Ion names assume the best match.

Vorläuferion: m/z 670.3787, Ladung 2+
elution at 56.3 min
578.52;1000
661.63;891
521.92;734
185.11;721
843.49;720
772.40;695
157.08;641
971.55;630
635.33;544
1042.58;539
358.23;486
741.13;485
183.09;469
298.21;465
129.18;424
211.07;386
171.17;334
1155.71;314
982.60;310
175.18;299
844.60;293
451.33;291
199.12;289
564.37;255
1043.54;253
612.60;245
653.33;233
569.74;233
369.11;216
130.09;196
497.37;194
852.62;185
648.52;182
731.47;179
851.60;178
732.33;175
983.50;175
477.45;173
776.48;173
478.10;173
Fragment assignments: 578.52 y10++ | 661.63 precursor-H2O++ | 521.92 y9++ | 185.11 b2 | 843.49 y7 | 772.40 y6 | 157.08 a2 or y1-H2O | 971.55 y8 | 635.33 y5 | 1042.58 y9 | 298.21 b3 | 1155.71 y10 | 175.18 y1 | 844.60 y7 isotope | 451.33 y3 | 564.37 y4 | 1043.54 y9 isotope | 497.37 b5 | 477.45 y8-H2O++ | 776.48 b8
Proposed peptide: ALLAQAHALFER
Probability correct: 99%
Monoisotopic mass: 1338.7408 Da | Error: +1.5 ppm | Explained intensity: 64% | Bond coverage: 9 of 11 | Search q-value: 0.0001 | Precursor neutral mass: 1338.743 Da | Residues whose order the peaks leave open: A1-L2, F10-E11

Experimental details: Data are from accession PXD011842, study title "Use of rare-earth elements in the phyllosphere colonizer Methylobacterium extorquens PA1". Sample: Methylorubrum extorquens PA1. Conditions of this sample: strain: PA1; material: bacterial cells; setting: in planta (Arabidopsis thaliana phyllosphere). The sample was digested using trypsin. Run on Orbitrap Fusion, fragmented with HCD. MS2 resolution: low (0.5 m/z tolerance).